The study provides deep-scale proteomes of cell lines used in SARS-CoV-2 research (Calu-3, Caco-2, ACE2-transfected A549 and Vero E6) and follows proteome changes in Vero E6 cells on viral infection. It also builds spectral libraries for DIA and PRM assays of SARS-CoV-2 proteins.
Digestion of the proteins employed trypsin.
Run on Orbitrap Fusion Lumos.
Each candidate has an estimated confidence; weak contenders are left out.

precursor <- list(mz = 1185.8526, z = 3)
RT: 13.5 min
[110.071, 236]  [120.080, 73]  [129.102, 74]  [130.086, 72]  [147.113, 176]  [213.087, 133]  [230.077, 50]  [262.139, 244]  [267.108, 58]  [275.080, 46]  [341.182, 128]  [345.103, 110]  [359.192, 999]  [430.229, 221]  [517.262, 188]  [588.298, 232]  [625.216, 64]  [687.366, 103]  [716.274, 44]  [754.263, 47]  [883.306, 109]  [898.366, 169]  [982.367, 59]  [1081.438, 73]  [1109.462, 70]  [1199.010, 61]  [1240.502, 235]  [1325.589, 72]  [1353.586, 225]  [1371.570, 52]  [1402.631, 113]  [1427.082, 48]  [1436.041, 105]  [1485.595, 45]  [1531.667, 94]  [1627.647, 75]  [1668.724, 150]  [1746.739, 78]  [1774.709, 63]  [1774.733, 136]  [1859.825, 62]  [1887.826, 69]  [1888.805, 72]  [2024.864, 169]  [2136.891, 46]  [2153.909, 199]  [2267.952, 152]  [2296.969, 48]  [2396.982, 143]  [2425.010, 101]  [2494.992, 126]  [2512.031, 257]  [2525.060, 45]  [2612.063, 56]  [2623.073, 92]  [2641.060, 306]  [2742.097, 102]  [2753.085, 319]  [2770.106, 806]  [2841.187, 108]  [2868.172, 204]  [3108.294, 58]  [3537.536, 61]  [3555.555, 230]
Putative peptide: DNDFSYRPNMIC(cam)NFLHENEDEEVVASAPDK [0.99]
Mods: carbamidomethylation on C12
Calculated mass: 3554.5355 Da
Precursor error: +0.1 ppm
Share of listed intensity explained: 85%
Bonds covered: 23 of 29
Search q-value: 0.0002
Neutral mass: 3554.536 Da
Stretches of unproven order: D1-N2, F4-R7, P8-N9, C12-N13
Fragment assignments: imm. H at 110.07, imm. F at 120.08, y1-H2O at 129.10, y1-NH3 at 130.09, y1 at 147.11, PD internal at 213.09, b2 at 230.08, y2 at 262.14, HE internal at 267.11, C(cam)N internal at 275.08, y3-H2O at 341.18, b3 at 345.10, y3 at 359.19, y4 at 430.23, y5 at 517.26, y6 at 588.30, y7 at 687.37, b7 at 898.37, b9 at 1109.46, b19²⁺ at 1199.01, b10 at 1240.50, a11 at 1325.59, b11 at 1353.59, y13 at 1402.63, y14 at 1531.67, b13 at 1627.65, y15 at 1668.72, a14 at 1746.74, b14 at 1774.73, a15 at 1859.83, b15 at 1887.83, b16 at 2024.86, b17-NH3 at 2136.89, b17 at 2153.91, b18 at 2267.95, b19 at 2396.98, b20-NH3 at 2494.99, b20 at 2512.03, b21-H2O at 2623.07, b21 at 2641.06, a22 at 2742.10, b22-NH3 at 2753.09, b22 at 2770.11, b26-H2O at 3108.29, parent at 3555.56